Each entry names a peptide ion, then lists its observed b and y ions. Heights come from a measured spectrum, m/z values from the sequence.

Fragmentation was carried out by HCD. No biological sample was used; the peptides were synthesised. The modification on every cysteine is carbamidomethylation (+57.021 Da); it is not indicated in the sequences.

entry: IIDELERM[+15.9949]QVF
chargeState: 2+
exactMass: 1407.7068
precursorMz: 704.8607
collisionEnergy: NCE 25
masses: [572.787,227.175,1182.546,622.321,1144.567,471.245,265.155,342.202,696.350,825.392,166.086,938.476,1016.508,508.758,584.329,1067.519,869.473,1243.635,713.372,1295.630,393.213,540.249,648.319,435.240,591.777]
heights: [100,73,55,48,32,27,26,23,21,20,18,12,12,11,9,9,8,6,5,4,3,3,2,1,1]
annotation: ["b9++","b2","y9","b10++","b9","b4","y2","b3","y5","y6","y1","y7","b8","b8++","b5","y8","b7","b10","b6","y10","y3","y4","y10++","b7++","y9++"]

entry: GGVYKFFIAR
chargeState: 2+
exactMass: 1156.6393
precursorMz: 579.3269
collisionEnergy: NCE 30
masses: [653.377,781.472,944.535,506.309,214.119,472.771,391.240,175.119,522.305,550.816,652.345,359.240,377.182,912.498]
heights: [100,48,33,30,27,26,16,10,7,7,7,6,6,3]
annotation: ["y5","y6","y7","y4","b3","y7++","y6++","y1","y8++","y9++","b6","y3","b4","b8"]

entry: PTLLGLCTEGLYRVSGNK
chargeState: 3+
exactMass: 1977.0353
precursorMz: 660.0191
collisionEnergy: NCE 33
masses: [777.391,833.933,199.108,312.192,692.338,993.548,890.475,1223.638,660.379,940.999,1122.590,748.880,823.442,1383.669,405.209,147.113,318.177,261.156,482.297,612.323,936.526,425.276,497.277,504.278,1553.774,595.381,561.799,755.412,1496.753]
heights: [100,65,59,52,48,45,40,28,27,23,23,21,21,19,16,14,11,8,8,8,8,7,7,6,6,5,2,1,1]
annotation: ["y14++","y15++","b2","b3","y12++","y9","y16++","y11","y6","y17++","y10","y13++","y7","y12","y4","y1","y3","y2","b5","y11++","y8","b4","y9++","y5","y14","b6","y10++","b7","y13"]